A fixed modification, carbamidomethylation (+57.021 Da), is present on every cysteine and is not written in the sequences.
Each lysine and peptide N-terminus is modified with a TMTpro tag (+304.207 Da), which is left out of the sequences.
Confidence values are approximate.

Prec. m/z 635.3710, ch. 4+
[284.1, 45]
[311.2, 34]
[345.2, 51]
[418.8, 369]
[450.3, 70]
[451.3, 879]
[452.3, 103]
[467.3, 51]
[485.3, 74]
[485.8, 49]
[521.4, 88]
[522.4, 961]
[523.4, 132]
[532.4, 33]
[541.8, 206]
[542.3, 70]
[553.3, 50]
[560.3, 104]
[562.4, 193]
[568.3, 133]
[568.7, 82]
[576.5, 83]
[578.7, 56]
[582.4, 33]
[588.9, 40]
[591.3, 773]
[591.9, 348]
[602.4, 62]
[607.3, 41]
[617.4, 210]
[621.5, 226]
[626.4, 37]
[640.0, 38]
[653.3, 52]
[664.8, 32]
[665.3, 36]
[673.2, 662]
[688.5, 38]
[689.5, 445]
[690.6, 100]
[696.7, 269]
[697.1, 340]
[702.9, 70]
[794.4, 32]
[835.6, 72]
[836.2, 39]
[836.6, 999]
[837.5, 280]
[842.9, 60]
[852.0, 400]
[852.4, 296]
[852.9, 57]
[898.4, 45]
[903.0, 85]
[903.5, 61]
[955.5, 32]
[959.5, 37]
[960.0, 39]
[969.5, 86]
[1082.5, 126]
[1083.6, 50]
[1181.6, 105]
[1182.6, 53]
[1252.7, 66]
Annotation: y1 (451.3), y2 (522.4), y3 (621.5), y3^2+ (311.2), y9^2+ (617.4), y14^2+ (852.0), b3 (576.5), b4 (689.5), b5 (836.6), b5^2+ (418.8), b8^2+ (560.3), b9^2+ (588.9), b10^2+ (653.3), b11^2+ (702.9), b15^2+ (903.0), b16^2+ (959.5), y1 iso1 (452.3), y2 iso1 (523.4), b4 iso1 (690.6), b5 iso1 (837.5)
Peptide: LSALFPEGGEVTVEALVAK (highly likely, 90%)
Elemental formula: C104[13C]14H194N22[15N]4O34
Explained intensity: 52%
Backbone bonds with an ion: 11 of 18
Protein: Large ribosomal subunit protein uL15 (rplO, A0A291QDY6)
Residues: 86-104
Precursor neutral mass: 2537.455 Da
Residues whose order the peaks leave open: L1-A3, P6-G8, T12-A15

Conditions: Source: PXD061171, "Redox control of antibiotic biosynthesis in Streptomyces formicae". The sample was prepared from Streptomyces formicae. Conditions of this sample: material: whole-cell biomass; medium: SFM agar; time: 5 days growth. The proteins had been digested by trypsin. Instrument and fragmentation method: Orbitrap Eclipse, CID. The fragment scans are low resolution (about ±0.5 m/z).